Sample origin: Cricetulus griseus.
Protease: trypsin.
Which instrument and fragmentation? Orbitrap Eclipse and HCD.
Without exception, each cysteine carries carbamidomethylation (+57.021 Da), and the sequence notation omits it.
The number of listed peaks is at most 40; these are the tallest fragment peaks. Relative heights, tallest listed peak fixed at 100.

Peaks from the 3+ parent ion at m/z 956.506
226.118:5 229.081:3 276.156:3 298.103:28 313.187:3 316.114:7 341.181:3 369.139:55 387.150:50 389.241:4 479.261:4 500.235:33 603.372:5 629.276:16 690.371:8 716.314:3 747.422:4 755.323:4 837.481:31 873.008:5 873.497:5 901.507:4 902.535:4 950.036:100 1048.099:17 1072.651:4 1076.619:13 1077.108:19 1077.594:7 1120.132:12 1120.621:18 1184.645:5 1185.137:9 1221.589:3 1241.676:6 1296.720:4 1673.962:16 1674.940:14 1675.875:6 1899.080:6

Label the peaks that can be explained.
276.156 y2; 389.241 y3; 603.372 y5; 1072.651 y10; 1673.962 y17; 837.481 y17++; 873.008 y18++; 901.507 y19++; 1899.080 y20; 950.036 y20++; 1048.099 y22++; 1076.619 y23++; 1120.132 y24++; 1184.645 y25++; 229.081 b2; 316.114 b3; 387.150 b4; 500.235 b5; 629.276 b6; 716.314 b7; 298.103 b3-H2O; 369.139 b4-H2O; 755.323 b8-H2O; 226.118 PGA internal; 341.181 SGPV internal; 1185.137 y25++ M+1

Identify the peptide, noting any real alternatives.
1) [Acetyl]-GESALESGPVPGAPGGGPVHAVTVVTLLEK	high

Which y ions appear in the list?
y2, y3, y5, y10, y17, y18, y19, y20, y22, y23, y24 and y25.

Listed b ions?
b2, b3, b4, b5, b6 and b7.

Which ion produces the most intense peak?
That's y20++ at m/z 950.036, in other words the last 20 residues (PGAPGGGPVHAVTVVTLLEK), charge 2+.